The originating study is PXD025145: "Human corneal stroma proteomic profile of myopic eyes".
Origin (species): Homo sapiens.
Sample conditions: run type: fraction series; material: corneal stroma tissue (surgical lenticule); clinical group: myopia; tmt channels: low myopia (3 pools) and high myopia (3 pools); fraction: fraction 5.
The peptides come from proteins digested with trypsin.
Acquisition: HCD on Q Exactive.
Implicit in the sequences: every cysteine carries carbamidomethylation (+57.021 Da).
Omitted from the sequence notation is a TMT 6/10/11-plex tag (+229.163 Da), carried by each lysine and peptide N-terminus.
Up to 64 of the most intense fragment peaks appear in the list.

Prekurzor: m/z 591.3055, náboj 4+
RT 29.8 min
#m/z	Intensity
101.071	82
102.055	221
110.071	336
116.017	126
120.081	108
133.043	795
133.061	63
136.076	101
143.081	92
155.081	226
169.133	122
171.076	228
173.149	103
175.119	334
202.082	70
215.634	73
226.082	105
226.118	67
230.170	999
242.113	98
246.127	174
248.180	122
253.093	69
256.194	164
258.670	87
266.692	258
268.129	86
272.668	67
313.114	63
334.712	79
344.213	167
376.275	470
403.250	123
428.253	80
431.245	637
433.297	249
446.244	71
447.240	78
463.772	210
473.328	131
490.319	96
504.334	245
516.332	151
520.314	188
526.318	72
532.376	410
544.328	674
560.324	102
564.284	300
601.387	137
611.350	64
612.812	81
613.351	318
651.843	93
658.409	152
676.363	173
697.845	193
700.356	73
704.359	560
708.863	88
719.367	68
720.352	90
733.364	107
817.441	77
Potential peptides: none found
Observed mass: 2361.193 Da